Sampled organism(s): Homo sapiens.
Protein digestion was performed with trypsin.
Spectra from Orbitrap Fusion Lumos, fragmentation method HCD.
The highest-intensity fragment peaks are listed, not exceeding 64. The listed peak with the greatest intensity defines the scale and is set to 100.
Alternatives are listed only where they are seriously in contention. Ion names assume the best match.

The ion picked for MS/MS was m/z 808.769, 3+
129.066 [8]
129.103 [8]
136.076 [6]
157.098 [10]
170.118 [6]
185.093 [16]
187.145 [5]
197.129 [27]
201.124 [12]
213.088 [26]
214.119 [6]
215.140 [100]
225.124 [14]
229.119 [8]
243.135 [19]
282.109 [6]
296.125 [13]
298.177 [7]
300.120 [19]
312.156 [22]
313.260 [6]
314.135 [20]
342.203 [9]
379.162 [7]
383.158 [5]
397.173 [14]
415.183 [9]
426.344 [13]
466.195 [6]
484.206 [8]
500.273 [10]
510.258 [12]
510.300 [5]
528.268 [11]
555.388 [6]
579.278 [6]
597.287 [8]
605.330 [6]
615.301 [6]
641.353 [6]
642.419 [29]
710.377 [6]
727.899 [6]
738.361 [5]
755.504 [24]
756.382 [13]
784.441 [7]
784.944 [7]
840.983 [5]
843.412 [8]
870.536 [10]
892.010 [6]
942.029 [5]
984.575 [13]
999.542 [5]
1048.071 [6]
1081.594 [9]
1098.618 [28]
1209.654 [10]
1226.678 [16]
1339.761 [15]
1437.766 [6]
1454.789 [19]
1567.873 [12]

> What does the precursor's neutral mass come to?
2423.285 Da. Working: subtract the proton mass 1.00728 from the m/z, then multiply by 3.

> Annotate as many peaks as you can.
{"157.098": "int SP-CO", "185.093": "int SP", "201.124": "int IS", "213.088": "int PD", "215.140": "a2", "225.124": "b2-H2O", "229.119": "int LD", "243.135": "b2", "282.109": "int SPD-H2O", "296.125": "int PDT-H2O", "298.177": "int ISP", "300.120": "int SPD", "312.156": "b3-H2O", "313.260": "y2", "314.135": "int PDT", "342.203": "int LLD", "415.183": "int PDTT", "426.344": "y3", "528.268": "int PDTTL", "555.388": "y4", "605.330": "y10-NH3^2+", "641.353": "int PDTTLL", "642.419": "y5", "727.899": "y12^2+", "755.504": "y6", "784.441": "y13^2+", "784.944": "y13^2+ isotope", "840.983": "y14^2+", "870.536": "y7", "942.029": "y16^2+", "984.575": "y8", "999.542": "y17^2+", "1048.071": "y18^2+", "1081.594": "y9-NH3", "1098.618": "y9", "1209.654": "y10-NH3", "1226.678": "y10", "1339.761": "y11", "1437.766": "y12-NH3", "1454.789": "y12", "1567.873": "y13"}

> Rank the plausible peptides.
- EISPDTTLLDLQNNDISELR(+6)K(+4)	99%

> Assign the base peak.
Ion: a2. m/z: 215.140. Corresponds to the first 2 residues (EI), charge 1+, minus CO.

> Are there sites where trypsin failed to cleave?
No site was missed.

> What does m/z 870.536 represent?
The ion observed at m/z 870.536 is y7. It represents the last 7 residues (DISELRK), charge 1+.

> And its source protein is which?
Biglycan (BGN, P21810), residues 87 to 107.